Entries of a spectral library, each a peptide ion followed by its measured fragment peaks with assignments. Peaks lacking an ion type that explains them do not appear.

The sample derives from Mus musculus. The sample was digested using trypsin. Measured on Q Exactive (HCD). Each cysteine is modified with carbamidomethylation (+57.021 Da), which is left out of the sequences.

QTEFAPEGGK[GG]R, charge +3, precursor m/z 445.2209
101.071 10 a1
102.055 20 imm E
115.050 10 int(GG)
120.081 37 imm F
175.120 12 y1
199.107 18 int(PE-CO)
212.102 10 b2-H2O
213.087 9 b2-NH3
227.102 20 int(PE)
230.113 7 b2
237.642 11 y3²⁺
341.143 7 b3-H2O
342.127 10 b3-NH3
359.152 8 b3
370.194 9 y6-H2O²⁺
379.201 100 y6²⁺
414.716 7 y7²⁺
474.277 17 y3
488.212 21 b4-H2O
489.200 8 b4-NH3
506.226 10 b4
531.299 78 y4
559.251 31 b5-H2O
577.261 13 b5
642.331 17 y5-H2O
660.341 47 y5
757.394 33 y6
Confidence: secure, 99%

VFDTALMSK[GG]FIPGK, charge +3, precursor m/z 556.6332
120.081 84 imm F
129.102 26 y1-H2O
130.086 4 y1-NH3
147.113 15 y1
173.092 5 int(TA)
186.124 4 y2-H2O
199.072 10 int(DT-H2O)
204.134 18 y2
217.082 4 int(DT)
219.149 39 a2
247.144 12 b2
263.102 7 int(FD)
270.109 19 int(DTA-H2O)
283.176 3 y3-H2O
288.118 15 int(DTA)
301.187 100 y3
346.139 4 int(FDT-H2O)
364.150 5 int(FDT)
401.203 9 int(DTAL)
414.271 8 y4
477.244 4 int(SK[GG]F)
503.298 4 int(K[GG]FI)
561.339 5 y5
590.329 12 int(SK[GG]FI)
608.289 4 int(MSK[GG]F)
803.473 4 y6
890.503 16 y7
1021.553 13 y8
1134.636 8 y9
Confidence: secure, 99%

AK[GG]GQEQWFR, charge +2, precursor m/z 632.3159
120.081 9 imm F
175.119 19 y1
258.107 3 int(QE)
314.182 16 b2
322.189 11 y2
508.264 11 y3
596.795 3 y8²⁺
636.320 11 y4
765.366 15 y5
893.428 11 y6
933.417 4 y7-NH3
950.446 100 y7
Confidence: secure, 99%

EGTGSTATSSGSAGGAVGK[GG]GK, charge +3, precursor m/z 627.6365
159.076 8 a2
169.061 7 b2-H2O
186.088 7 int(AGG)
187.072 8 b2
204.135 22 y2
270.108 9 b3-H2O
301.684 20 y5²⁺
327.130 21 b4-H2O
414.158 7 b5-H2O
446.272 10 y3
503.293 96 y4
588.798 8 y13²⁺
602.360 63 y5
673.396 26 y6
730.420 41 y7
787.442 100 y8
858.477 23 y9
945.514 8 y10
1002.534 24 y11
1176.605 10 y13
Confidence: secure, 99%

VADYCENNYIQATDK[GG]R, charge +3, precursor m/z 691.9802
143.118 22 a2
171.112 21 b2
175.119 11 y1
242.150 6 int(IQ)
286.139 23 b3
290.081 7 int(CE)
324.100 5 int(YC)
407.710 12 y6-H2O²⁺
408.204 7 y6-NH3²⁺
417.256 62 y2
518.168 5 int(CENN)
532.282 14 y3
609.237 3 b5
633.330 36 y4
704.368 67 y5
813.371 6 y12²⁺
814.416 19 y6-H2O
815.401 33 y6-NH3
832.426 100 y6
852.313 5 b7
945.509 41 y7
949.339 14 b8-NH3
966.359 25 b8
1108.580 10 y8
1112.399 3 b9-NH3
1129.428 17 b9
1222.605 6 y9
1336.650 3 y10
Confidence: secure, 99%

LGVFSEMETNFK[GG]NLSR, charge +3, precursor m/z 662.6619
171.112 34 b2
175.119 29 y1
217.080 27 int(SE)
262.150 20 y2
270.181 36 b3
375.238 23 y3
489.276 35 y4
731.412 80 y5
858.905 23 y13²⁺
878.473 30 y6
1093.565 100 y8
1222.630 35 y9
Confidence: secure, 99%